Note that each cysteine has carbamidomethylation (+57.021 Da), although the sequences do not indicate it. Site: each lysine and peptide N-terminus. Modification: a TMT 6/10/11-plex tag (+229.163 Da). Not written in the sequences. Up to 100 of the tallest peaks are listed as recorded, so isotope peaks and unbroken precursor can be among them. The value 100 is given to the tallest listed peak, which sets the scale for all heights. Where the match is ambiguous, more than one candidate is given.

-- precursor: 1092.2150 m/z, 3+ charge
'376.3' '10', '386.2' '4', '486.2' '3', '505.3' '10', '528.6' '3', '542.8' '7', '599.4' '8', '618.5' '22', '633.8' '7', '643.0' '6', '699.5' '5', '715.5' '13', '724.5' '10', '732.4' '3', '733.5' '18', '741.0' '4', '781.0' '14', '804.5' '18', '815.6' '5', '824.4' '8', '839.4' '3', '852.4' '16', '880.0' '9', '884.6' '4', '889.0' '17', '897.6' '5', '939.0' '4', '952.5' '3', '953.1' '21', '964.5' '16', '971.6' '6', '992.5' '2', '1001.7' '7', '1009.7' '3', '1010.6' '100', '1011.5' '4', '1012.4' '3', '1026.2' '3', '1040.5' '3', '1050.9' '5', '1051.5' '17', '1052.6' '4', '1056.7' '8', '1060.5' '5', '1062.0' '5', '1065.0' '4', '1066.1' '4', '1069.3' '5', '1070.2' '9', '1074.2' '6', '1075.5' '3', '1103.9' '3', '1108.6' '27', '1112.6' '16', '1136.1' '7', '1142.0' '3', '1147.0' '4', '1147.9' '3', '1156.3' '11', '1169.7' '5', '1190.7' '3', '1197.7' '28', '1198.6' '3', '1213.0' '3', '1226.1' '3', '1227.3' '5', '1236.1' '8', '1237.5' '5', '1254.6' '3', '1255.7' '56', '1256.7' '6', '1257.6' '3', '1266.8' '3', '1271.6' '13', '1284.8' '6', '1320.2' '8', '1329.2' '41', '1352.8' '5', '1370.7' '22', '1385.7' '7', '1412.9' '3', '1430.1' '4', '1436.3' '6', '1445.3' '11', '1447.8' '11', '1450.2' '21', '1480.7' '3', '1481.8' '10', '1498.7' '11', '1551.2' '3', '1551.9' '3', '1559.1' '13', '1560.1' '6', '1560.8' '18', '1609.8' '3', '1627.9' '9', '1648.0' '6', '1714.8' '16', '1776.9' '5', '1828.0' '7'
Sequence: RPSEGQSLISYLSEQDFGSCADLEK
Match probability: 0.99
Mods: only the fixed ones
Error: +0.1 ppm
From protein: Run domain Beclin-1-interacting and cysteine-rich domain-containing protein (RUBCN, Q92622)
Location: 467-491
Precursor neutral mass: 3273.623 Da
Residues whose order the peaks leave open: P2-E4, G5-Q6
Fragment annotation: y1+ = 376.3, b1+ = 386.2, y2+ = 505.3, b9++ = 599.4, y3+ = 618.5, b10++ = 643.0, b4+ = 699.5, y4-H2O+ or b11-H2O++ = 715.5, b11++ = 724.5, y4+ = 733.5, b12++ = 781.0, y5+ = 804.5, b13++ = 824.4, b14-H2O++ = 880.0, b6+ = 884.6, b14++ = 889.0, b15++ = 953.1, y6+ = 964.5, b7+ = 971.6, b16++ = 1010.6, y7+ = 1051.5, y7+ isotope = 1052.6, a8+ = 1056.7, y8+ = 1108.6, b18++ = 1112.6, b19++ = 1156.3, b9+ = 1197.7, b9+ isotope = 1198.6, b20++ = 1236.1, y9+ = 1255.7, b10-H2O+ = 1266.8, b21++ = 1271.6, b10+ = 1284.8, b22++ = 1329.2, y10+ = 1370.7, b23++ = 1385.7, y24++ = 1445.3, b11+ = 1447.8, b24++ = 1450.2, y11-H2O+ = 1480.7, y11-NH3+ = 1481.8, y11+ = 1498.7, b12+ = 1560.8, y12-H2O+ = 1609.8, y12+ = 1627.9, b13+ = 1648.0, y13+ = 1714.8, b14+ = 1776.9, y14+ = 1828.0

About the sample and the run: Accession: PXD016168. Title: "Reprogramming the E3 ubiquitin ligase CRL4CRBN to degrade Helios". The sample is from Homo sapiens. The protease here was trypsin. Note that the data were acquired on Orbitrap Fusion Lumos with CID fragmentation. MS2 resolution: low (0.5 m/z tolerance).